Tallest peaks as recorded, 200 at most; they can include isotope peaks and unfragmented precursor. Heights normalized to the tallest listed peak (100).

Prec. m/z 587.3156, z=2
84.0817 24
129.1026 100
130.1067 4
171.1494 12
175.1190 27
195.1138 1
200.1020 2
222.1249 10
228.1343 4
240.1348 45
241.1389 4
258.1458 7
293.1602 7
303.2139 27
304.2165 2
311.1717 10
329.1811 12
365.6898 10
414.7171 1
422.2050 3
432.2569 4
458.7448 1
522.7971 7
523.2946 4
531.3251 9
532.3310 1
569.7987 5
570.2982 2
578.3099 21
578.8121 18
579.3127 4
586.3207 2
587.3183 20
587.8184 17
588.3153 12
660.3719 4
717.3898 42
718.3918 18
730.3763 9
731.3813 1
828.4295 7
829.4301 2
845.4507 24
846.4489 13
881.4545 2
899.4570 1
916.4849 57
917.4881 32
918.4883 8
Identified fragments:
- imm(K-NH3), 84.0817
- y1, 175.1190
- AQ internal, 200.1020
- b2-H2O, 240.1348
- b2-H2O+i, 241.1389
- b2, 258.1458
- y2, 303.2139
- y2+i, 304.2165
- b3-H2O, 311.1717
- b3, 329.1811
- y7-NH3(2+), 414.7171
- y3, 432.2569
- y8(2+), 458.7448
- y9(2+), 522.7971
- y9(2+)+i, 523.2946
- y4, 531.3251
- y4+i, 532.3310
- prec-H2O(2+), 578.3099
- prec-H2O(2+)+i, 578.8121
- prec-H2O(2+)+2i, 579.3127
- prec(2+), 587.3183
- prec(2+)+i, 587.8184
- prec(2+)+2i, 588.3153
- y5, 660.3719
- y6, 717.3898
- y6+i, 718.3918
- y7-NH3, 828.4295
- y7-NH3+i, 829.4301
- y7, 845.4507
- y7+i, 846.4489
- y8-NH3, 899.4570
- y8, 916.4849
- y8+i, 917.4881
- y8+2i, 918.4883
Possible sequences: {"EKAQGEVEKR": "near certain, 99%"}
Chemical formula: C48H84N16O18; Calculated monoisotopic mass: 1172.6149 Da; Mass error: +1.4 ppm; Cleavages seen: 9 of 9; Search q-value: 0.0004; Source protein: Transitional endoplasmic reticulum ATPase,putative (LMXM_36_1370, E9ASQ6); Residues: 304-313; Taxon: Leishmania mexicana; Neutral mass: 1172.617 Da; Order taken from the database: none

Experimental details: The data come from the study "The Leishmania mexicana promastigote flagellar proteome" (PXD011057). Sampled organism(s): Leishmania mexicana MHOM/GT/2001/U1103. Sample conditions: run type: fraction series; time: promastigote stage; material: deflagellated cell bodies; extract: detergent-soluble (1% octylglucoside supernatant); fraction: gel slice 3. Protease used: trypsin. Acquisition instrument: Q Exactive.